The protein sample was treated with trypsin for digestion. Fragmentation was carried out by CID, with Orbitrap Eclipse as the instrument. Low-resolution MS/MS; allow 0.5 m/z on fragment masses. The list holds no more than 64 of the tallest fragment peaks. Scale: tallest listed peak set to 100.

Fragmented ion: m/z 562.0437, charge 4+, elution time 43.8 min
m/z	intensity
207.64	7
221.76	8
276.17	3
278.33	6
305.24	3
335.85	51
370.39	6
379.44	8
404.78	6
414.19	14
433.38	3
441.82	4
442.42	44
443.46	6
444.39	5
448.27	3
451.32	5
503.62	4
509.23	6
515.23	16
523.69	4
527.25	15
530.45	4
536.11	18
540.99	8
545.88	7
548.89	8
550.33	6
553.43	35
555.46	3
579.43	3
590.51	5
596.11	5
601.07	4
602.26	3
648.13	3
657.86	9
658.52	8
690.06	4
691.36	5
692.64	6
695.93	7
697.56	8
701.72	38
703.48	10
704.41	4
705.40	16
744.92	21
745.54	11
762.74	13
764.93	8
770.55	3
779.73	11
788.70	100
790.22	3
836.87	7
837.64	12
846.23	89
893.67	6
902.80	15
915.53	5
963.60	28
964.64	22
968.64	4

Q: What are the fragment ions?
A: 703.48 (y6), 536.11 (y9^2 +RPD), 657.86 (y11^2 +NE), 701.72 (y12^2 +S), 744.92 (y13^2 +S), 788.70 (y14^2 +S), 846.23 (y15^2 +D), 902.80 (y16^2 +L), 442.42 (b1 +[TMTpro]-H), 555.46 (b2 +L), 335.85 (b3^2 +D), 379.44 (b4^2 +S), 515.23 (b11^3), 705.40 (b10-18^2), 414.19 (a1), 527.25 (a2 or y9-18^2), 779.73 (y14-18^2 or y14-17^2), 443.46 (b1 isotope), 704.41 (y6 isotope)

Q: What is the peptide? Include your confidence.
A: {"[TMTpro]-HLDSSSNERPDISSIQR": "secure"}

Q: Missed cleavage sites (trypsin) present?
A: There are none.